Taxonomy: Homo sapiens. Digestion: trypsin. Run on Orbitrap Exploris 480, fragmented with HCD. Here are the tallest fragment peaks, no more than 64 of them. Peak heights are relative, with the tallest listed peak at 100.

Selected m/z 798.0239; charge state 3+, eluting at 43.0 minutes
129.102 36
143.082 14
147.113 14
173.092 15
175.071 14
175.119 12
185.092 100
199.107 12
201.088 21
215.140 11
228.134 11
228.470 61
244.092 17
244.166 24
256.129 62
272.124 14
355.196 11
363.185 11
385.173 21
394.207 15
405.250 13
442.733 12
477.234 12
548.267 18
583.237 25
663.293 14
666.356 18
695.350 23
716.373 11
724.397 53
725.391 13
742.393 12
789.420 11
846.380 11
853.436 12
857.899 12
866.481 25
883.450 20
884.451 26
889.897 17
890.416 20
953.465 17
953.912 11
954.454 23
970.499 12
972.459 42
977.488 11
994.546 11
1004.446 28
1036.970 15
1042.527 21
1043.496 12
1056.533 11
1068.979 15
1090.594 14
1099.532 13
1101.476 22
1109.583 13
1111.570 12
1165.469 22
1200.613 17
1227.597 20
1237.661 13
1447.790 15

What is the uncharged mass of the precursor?
From (m/z − 1.00728) × 3 we get 2391.050 Da.

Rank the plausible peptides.
[Acetyl]-AAAETQSLREQPEM[Oxidation]EDANSEK
ID confidence: 0.99
Could also be: none found

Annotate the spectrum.
147.113	y1
363.185	y3
477.234	y4
548.267	y5
663.293	y6
1165.469	y10
583.237	y10++
846.380	y14++
889.897	y15++
1004.446	y17++
1068.979	y18++
185.092	b2
256.129	b3
385.173	b4
970.499	b9
1099.532	b10
1227.597	b11
129.102	y1-H2O
173.092	y3-H2O++
1101.476	y10-CH4SO
857.899	y15-CH4SO++
1036.970	y18-CH4SO++
953.465	b9-NH3
228.134	a3
272.124	AAE internal

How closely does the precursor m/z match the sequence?
From the calculated m/z, 798.0238, an error of +0.1 ppm follows.

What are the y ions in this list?
y1, y3, y4, y5, y6, y10, y14, y15, y17 and y18.

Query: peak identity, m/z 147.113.
m/z 147.113 = y1; the last residue (K), charge 1+.